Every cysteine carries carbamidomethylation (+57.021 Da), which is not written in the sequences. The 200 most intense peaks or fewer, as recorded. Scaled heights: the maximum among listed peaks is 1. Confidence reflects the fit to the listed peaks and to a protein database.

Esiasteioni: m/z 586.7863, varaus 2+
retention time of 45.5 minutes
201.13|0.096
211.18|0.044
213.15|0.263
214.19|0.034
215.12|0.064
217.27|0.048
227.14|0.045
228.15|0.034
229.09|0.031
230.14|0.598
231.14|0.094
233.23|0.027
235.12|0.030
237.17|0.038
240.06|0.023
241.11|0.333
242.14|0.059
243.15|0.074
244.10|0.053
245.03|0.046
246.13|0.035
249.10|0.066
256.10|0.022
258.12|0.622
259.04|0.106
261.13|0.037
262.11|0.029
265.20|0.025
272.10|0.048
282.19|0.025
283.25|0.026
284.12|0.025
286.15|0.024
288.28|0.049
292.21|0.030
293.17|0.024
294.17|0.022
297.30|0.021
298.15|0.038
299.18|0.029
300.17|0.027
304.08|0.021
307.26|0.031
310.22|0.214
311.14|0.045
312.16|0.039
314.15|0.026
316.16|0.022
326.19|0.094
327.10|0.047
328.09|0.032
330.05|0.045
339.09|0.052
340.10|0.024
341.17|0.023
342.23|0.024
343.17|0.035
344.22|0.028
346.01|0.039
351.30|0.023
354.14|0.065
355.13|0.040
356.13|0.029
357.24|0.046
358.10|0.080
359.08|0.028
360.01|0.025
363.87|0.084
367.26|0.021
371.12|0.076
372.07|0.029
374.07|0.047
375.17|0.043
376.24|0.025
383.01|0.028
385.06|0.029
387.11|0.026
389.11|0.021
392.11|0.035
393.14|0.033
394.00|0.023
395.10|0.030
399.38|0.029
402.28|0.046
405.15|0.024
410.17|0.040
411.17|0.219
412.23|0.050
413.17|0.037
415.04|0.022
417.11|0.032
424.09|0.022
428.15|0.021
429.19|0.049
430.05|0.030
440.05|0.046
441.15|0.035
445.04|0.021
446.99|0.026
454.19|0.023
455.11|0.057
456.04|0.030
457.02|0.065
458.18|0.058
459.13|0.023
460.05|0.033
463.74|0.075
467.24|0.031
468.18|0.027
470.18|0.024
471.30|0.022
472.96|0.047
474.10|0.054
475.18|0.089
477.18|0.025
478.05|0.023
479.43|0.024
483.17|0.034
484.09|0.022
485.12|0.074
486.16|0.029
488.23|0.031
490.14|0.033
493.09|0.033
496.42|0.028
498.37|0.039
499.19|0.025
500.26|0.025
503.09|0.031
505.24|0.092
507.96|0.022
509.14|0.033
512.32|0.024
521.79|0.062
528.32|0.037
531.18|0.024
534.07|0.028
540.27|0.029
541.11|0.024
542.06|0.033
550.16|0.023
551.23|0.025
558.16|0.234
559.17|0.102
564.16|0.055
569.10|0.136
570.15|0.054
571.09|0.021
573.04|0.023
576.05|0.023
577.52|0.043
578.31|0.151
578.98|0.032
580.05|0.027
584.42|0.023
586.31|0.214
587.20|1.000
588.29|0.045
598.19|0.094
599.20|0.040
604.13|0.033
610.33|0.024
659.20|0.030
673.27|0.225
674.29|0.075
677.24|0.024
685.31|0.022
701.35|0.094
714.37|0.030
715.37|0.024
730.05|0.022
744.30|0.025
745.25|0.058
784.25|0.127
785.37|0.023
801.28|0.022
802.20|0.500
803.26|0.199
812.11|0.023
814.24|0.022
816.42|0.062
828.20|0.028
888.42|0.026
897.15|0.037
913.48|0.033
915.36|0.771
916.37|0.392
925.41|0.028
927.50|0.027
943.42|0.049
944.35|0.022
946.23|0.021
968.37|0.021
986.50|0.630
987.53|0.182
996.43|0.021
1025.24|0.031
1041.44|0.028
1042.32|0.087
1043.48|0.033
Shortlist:
  WAIEDFTYK, very high
Modified residues: none | Intensity explained: 38% | Cleavages seen: 7 of 8 | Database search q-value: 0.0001 | Protein: Polyketide biosynthesis cytochrome P450 PksS (pksS, O31785) | Location: 295-303 | Protein's organism: Bacillus subtilis | Observed mass: 1171.558 Da | Order not shown by the fragments: Y8-K9
Peaks accounted for: 230.14 a2; 240.06 b2-H2O; 258.12 b2; 310.22 y2; 343.17 a3; 354.14 b3-NH3; 371.12 b3; 411.17 y3; 412.23 y3 isotope; 558.16 y4; 559.17 y4 isotope; 673.27 y5; 674.29 y5 isotope; 744.30 b6-H2O; 802.20 y6; 803.26 y6 isotope; 915.36 y7; 916.37 y7 isotope; 986.50 y8; 987.53 y8 isotope

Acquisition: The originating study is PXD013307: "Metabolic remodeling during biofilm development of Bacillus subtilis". Sample: Bacillus subtilis subsp. subtilis NCIB 3610 = ATCC 6051 = DSM 10. The sample: strain: NCIB 3610; material: pellicle biofilm cells; time: 28 h. Enzyme: trypsin. Peptides were fragmented with HCD. Fragments were measured at unit resolution, so match them within 0.5 m/z.